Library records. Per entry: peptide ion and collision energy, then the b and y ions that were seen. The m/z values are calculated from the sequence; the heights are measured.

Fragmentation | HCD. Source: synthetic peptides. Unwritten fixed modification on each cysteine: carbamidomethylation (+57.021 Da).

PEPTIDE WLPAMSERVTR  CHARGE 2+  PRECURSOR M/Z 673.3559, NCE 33
175.119 14 y(1)
276.167 2 y(2)
300.171 9 b(2)
374.209 1 y(6)^2+
375.235 2 y(3)
397.223 1 b(3)
439.729 1 y(7)^2+
468.261 1 b(4)
475.248 1 y(8)^2+
523.774 100 y(9)^2+
531.336 5 y(4)
580.316 12 y(10)^2+
586.300 2 b(10)^2+
599.301 1 b(5)
660.379 1 y(5)
747.411 2 y(6)
815.376 1 b(7)
878.451 2 y(7)
949.488 2 y(8)
971.477 1 b(8)
1046.541 23 y(9)
1171.593 3 b(10)

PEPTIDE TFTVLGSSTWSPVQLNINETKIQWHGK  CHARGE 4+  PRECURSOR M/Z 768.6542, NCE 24
147.113 1 y(1)
204.134 1 y(2)
219.115 1 y(5)^3+
249.123 4 b(2)
350.171 1 b(3)
449.239 2 b(4)
527.273 1 y(4)
562.324 2 b(5)
620.825 1 y(10)^2+
635.683 10 y(16)^3+
655.331 1 y(5)
664.694 4 y(17)^3+
677.367 1 y(11)^2+
726.720 1 y(18)^3+
734.389 3 y(12)^2+
760.403 5 y(19)^3+
768.415 100 y(6)
790.931 2 y(13)^2+
793.409 1 b(8)
837.431 1 y(22)^3+
854.960 4 y(14)^2+
875.126 2 y(23)^3+
894.457 1 b(9)
896.510 1 y(7)
904.494 2 y(15)^2+
953.021 10 y(16)^2+
996.537 6 y(17)^2+
1089.576 2 y(18)^2+

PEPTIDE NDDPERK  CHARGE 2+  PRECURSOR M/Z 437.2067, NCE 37
147.113 12 y(1)
230.077 16 b(2)
265.158 28 y(4)^2+
303.214 11 y(2)
322.672 5 y(5)^2+
345.104 4 b(3)
432.257 11 y(3)
529.309 100 y(4)
644.336 12 y(5)
759.363 6 y(6)

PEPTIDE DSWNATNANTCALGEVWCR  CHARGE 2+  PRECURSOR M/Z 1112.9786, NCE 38
175.119 43 y(1)
203.066 6 b(2)
335.150 35 y(2)
389.146 6 b(3)
503.188 6 b(4)
521.229 61 y(3)
574.226 20 b(5)
620.297 56 y(4)
749.340 14 y(5)
806.361 100 y(6)
860.353 5 b(8)
919.445 46 y(7)
990.483 45 y(8)
1150.513 30 y(9)
1251.561 34 y(10)
1365.604 47 y(11)
1436.641 33 y(12)
1550.684 20 y(13)
1651.732 6 y(14)

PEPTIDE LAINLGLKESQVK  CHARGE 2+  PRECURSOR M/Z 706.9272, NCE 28
147.113 26 y(1)
185.128 36 b(2)
246.181 19 y(2)
298.213 15 b(3)
374.240 2 y(3)
412.255 45 b(4)
444.761 3 y(8)^2+
461.272 20 y(4)
501.303 8 y(9)^2+
520.311 3 b(10)^2+
525.340 14 b(5)
558.325 54 y(10)^2+
582.361 9 b(6)
584.340 5 b(11)^2+
590.314 21 y(5)
614.867 95 y(11)^2+
650.385 41 y(12)^2+
695.445 5 b(7)
718.409 29 y(6)
823.540 2 b(8)
831.493 15 y(7)
888.515 100 y(8)
952.583 11 b(9)
1001.599 30 y(9)
1039.615 3 b(10)
1115.642 39 y(10)
1167.673 12 b(11)
1228.726 8 y(11)
1266.742 10 b(12)
1299.763 2 y(12)

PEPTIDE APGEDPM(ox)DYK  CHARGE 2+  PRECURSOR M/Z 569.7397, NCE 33
147.113 10 y(1)
169.097 17 b(2)
226.119 5 b(3)
310.176 43 y(2)
335.149 1 y(5)^2+
355.161 5 b(4)
392.663 1 y(6)^2+
425.203 5 y(3)
470.188 12 b(5)
485.695 1 y(8)^2+
534.221 100 y(9)^2+
567.241 1 b(6)
572.238 2 y(4)
669.291 49 y(5)
714.276 1 b(7)
784.318 9 y(6)
829.303 6 b(8)
913.361 5 y(7)
970.382 30 y(8)
992.367 1 b(9)
1067.435 3 y(9)

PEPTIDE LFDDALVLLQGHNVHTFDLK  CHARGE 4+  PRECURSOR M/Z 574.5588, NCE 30
147.113 15 y(1)
260.197 73 y(2)
261.160 35 b(2)
522.292 12 y(4)
562.251 17 b(5)
584.299 31 y(10)^2+
623.340 18 y(5)
648.328 30 y(11)^2+
679.346 14 b(18)^3+
704.870 66 y(12)^2+
761.412 100 y(13)^2+
774.403 15 b(7)
810.946 82 y(14)^2+
867.489 37 y(15)^2+
903.007 13 y(16)^2+
960.521 15 y(17)^2+

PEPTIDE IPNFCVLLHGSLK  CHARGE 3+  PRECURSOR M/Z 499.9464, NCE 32
147.113 100 y(1)
211.144 46 b(2)
260.197 20 y(2)
271.158 48 y(5)^2+
327.700 16 y(6)^2+
384.242 10 y(7)^2+
404.250 82 y(4)
472.255 13 b(4)
513.792 38 y(9)^2+
541.309 83 y(5)
587.326 46 y(10)^2+
619.821 11 b(11)^2+
644.348 73 y(11)^2+
654.393 68 y(6)
692.874 92 y(12)^2+
731.354 34 b(6)
767.477 69 y(7)
844.439 16 b(7)
866.546 47 y(8)
1026.576 37 y(9)
1173.645 22 y(10)